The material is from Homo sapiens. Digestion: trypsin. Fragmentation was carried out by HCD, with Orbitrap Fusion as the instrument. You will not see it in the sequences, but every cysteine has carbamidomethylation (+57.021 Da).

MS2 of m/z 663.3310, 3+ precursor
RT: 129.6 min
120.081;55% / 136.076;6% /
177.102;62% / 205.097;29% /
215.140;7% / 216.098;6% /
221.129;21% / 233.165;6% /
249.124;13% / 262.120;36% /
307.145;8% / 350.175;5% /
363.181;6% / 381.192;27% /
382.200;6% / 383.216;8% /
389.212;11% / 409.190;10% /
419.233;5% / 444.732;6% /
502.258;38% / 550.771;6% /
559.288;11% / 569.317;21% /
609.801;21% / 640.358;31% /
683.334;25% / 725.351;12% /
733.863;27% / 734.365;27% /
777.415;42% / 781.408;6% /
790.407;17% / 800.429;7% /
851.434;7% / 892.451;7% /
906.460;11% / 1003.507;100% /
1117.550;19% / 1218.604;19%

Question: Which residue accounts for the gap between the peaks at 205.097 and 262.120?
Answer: Taking the difference yields 57.023, in agreement with glycine (G), residue mass 57.021.

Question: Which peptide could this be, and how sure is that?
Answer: GFGFITFTNPEHASVAMR(+6.02) [99%]

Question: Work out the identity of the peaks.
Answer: 120.081 [imm. F]; 177.102 [a2]; 205.097 [b2]; 215.140 [int. IT]; 216.098 [int. TN]; 221.129 [int. TF-CO]; 249.124 [int. TF]; 262.120 [b3]; 381.192 [a4]; 383.216 [y3]; 389.212 [y7 2+]; 409.190 [b4]; 419.233 [int. GFIT]; 444.732 [y8-H2O 2+]; 502.258 [y9 2+]; 550.771 [y10-NH3 2+]; 559.288 [y10 2+]; 569.317 [y5]; 609.801 [y11 2+]; 640.358 [y6]; 683.334 [y12 2+]; 725.351 [y13-NH3 2+]; 733.863 [y13 2+]; 734.365 [y13 2+ 13C]; 777.415 [y7]; 781.408 [y14-H2O 2+]; 790.407 [y14 2+]; 892.451 [y16 2+]; 906.460 [y8]; 1003.507 [y9]; 1117.550 [y10]; 1218.604 [y11]

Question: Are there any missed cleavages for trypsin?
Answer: The peptide contains none.